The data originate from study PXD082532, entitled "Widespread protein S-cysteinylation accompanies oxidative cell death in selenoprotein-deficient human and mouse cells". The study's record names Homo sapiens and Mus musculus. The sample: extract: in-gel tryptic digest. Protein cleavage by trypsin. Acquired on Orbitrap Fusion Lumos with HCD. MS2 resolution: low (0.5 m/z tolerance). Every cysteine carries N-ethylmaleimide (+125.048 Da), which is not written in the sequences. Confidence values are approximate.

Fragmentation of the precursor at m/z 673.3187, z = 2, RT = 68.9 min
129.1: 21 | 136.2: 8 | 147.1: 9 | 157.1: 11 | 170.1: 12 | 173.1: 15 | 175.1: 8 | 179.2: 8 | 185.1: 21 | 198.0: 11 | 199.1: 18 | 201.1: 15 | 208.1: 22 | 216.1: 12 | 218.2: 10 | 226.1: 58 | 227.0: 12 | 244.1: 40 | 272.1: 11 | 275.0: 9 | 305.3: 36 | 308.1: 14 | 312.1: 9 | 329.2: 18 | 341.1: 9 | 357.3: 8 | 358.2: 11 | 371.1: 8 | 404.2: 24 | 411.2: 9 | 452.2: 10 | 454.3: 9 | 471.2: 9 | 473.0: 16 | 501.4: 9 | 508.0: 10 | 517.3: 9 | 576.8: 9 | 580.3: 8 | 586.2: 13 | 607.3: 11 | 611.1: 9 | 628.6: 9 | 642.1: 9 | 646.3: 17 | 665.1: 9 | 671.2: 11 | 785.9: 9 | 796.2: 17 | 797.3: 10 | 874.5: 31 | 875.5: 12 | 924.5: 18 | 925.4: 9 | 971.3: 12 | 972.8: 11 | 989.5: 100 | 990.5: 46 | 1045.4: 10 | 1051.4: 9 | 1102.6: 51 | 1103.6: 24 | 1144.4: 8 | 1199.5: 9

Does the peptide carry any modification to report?
Yes. Reportable: acetylation on the N-terminus.

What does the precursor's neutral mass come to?
(m/z − 1.00728) × 2 = 1344.623 Da.

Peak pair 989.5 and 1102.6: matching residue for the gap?
The separation is 113.1, consistent with leucine or isoleucine (L/I) at residue mass 113.1.

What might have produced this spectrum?
[Acetyl]-NSLDCEIVSAK - 0.85; or something unlisted - 0.15

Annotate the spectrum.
[(147.1, "y1"), (218.2, "y2"), (305.3, "y3"), (404.2, "y4"), (517.3, "y5"), (646.3, "y6"), (874.5, "y7"), (989.5, "y8"), (1102.6, "y9"), (157.1, "b1"), (244.1, "b2"), (357.3, "b3"), (1199.5, "b10"), (226.1, "b2-H2O"), (454.3, "b4-H2O"), (216.1, "a2"), (329.2, "a3"), (129.1, "a1 or y1-H2O"), (875.5, "y7 isotope"), (990.5, "y8 isotope"), (1103.6, "y9 isotope")]

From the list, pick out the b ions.
b1, b2, b3 and b10.

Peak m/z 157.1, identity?
m/z 157.1 is labelled b1, which refers to the first residue (N), charge 1+.